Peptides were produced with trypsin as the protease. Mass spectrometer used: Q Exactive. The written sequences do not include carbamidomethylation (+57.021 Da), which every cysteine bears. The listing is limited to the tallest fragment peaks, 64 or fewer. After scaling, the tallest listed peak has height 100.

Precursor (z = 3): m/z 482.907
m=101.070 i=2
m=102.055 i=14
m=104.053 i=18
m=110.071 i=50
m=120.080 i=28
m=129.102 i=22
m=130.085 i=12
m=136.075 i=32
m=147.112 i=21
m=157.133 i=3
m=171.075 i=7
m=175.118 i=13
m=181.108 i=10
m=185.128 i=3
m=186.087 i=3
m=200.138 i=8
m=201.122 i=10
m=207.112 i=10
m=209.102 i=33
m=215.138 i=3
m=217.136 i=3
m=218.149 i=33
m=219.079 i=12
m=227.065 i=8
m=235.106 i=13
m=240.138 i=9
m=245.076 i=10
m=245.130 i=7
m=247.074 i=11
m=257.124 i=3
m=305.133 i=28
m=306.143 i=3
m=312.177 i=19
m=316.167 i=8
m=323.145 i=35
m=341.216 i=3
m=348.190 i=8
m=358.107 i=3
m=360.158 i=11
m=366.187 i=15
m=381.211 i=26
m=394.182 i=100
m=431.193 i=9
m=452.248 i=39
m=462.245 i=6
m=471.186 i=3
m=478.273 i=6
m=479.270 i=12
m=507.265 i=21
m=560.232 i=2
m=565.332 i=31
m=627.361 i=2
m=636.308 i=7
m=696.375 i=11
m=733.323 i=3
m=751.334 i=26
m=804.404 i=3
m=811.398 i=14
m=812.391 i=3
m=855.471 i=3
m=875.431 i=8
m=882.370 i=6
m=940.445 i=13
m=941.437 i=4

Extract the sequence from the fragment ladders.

Since the precursor at m/z 482.907 has charge 3+, its neutral mass is 1445.699 Da.

The y ions, taken from the C-terminus, build up from water plus a proton (19.018):
y1 147.112: +128.094 = K
y2 218.149: +71.037 = A
y3 381.211: +163.062 = Y
y4 452.248: +71.037 = A
y5 565.332: +113.084 = L/I
y6 696.375: +131.043 = M
y7 811.398: +115.023 = D
y8 940.445: +129.047 = E
The last y ion falls 506.26 short of MH+, which corresponds to an open gap

Take a proton (1.007) as the start and read the b series from the N-terminus:
b2 209.102: +208.095 = maybe A + H; order not shown
b3 323.145: +114.043 = N
b4 394.182: +71.037 = A
b5 507.265: +113.083 = L/I
b6 636.308: +129.043 = E
b7 751.334: +115.026 = D
b8 882.370: +131.036 = M

So far the sequence reads <gap 208.095>NALEDMLAYAK, with masses in place of the unread parts. Each L may be isoleucine.

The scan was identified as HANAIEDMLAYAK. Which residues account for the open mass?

208.095 = HA (calculated 208.096)
Peptide mass: 1445.697 Da (calculated).

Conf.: high
Peak assignments:
147.112	y1 +K
218.149	y2 +A
381.211	y3 +Y
452.248	y4 +A
565.332	y5 +L
696.375	y6 +M
811.398	y7 +D
940.445	y8 +E
209.102	b2 +HA
323.145	b3 +N
394.182	b4 +A
507.265	b5 +I
636.308	b6 +E
751.334	b7 +D
882.370	b8 +M
129.102	y1-H2O
130.085	y1-NH3
200.138	y2-H2O
201.122	y2-NH3
305.133	b3-H2O
245.130	b5-H2O(2+)
733.323	b7-H2O
181.108	a2
366.187	a4
479.270	a5
157.133	int AI-CO
185.128	int AI
186.087	int AN
207.112	int AY-CO
219.079	int DM-CO
227.065	int ED-H2O
235.106	int AY
245.076	int ED
247.074	int DM
257.124	int ANA
306.143	int AYA
316.167	int MLA
348.190	int LAY
360.158	int DML
431.193	int DMLA
102.055	E immonium
104.053	M immonium
110.071	H immonium
136.075	Y immonium